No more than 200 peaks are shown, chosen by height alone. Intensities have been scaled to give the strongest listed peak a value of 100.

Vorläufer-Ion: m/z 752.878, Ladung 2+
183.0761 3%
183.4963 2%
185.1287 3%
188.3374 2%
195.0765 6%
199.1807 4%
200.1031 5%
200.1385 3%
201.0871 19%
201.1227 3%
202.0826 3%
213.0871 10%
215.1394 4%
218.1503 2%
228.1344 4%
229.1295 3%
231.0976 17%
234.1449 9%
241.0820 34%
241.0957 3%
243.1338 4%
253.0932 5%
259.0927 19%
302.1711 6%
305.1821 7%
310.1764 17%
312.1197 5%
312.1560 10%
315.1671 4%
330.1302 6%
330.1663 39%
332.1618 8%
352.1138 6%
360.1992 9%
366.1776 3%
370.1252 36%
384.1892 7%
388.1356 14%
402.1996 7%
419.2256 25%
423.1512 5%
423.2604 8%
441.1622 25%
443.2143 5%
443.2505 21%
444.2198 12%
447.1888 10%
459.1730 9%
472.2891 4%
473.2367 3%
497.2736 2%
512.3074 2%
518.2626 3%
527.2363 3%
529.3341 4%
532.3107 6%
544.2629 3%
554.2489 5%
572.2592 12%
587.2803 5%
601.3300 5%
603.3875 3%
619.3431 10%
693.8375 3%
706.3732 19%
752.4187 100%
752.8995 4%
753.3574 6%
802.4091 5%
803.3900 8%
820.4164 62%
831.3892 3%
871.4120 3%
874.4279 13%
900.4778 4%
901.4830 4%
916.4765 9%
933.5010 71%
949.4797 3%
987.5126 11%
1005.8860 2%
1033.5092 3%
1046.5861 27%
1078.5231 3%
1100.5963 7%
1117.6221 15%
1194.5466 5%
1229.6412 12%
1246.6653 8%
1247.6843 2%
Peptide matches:
#1 EEEALLNSSINASK	firm
Intensity explained: 57%
Cleavages seen: 11 of 13
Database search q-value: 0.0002
Order not fixed by the main ion series: S13-K14
Peak assignments: internal EA-18 (183.0761), internal AL (185.1287), internal LN-28 (200.1385), internal EA (201.0871), internal SI (201.1227), internal NS (202.0826), internal LN (228.1344), a2 (231.0976), y2 (234.1449), b2-18 (241.0820), b2 (259.0927), y3 (305.1821), internal EEA-18 (312.1197), internal LNS (315.1671), internal EEA (330.1302), b3-18 (370.1252), b3 (388.1356), y4-17 (402.1996), y4 (419.2256), b4-18 (441.1622), internal EEAL (443.2143), b4 (459.1730), y5 (532.3107), a5 (544.2629), b5-18 (554.2489), b5 (572.2592), y6-18 (601.3300), y6 (619.3431), y7 (706.3732), y8-18 (802.4091), y8-17 (803.3900), y8 (820.4164), y9-17 (916.4765), y9 (933.5010), y10 (1046.5861), y11-17 (1100.5963), y11 (1117.6221), y12-17 (1229.6412), y12 (1246.6653)

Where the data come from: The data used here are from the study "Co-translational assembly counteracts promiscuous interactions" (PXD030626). The specimen is from Saccharomyces cerevisiae. Sample details: material: affinity pull-down eluate. Digestion: trypsin. The data come from Orbitrap Fusion Lumos. Fragments with a clear isotope pattern were recalculated as singly charged ions.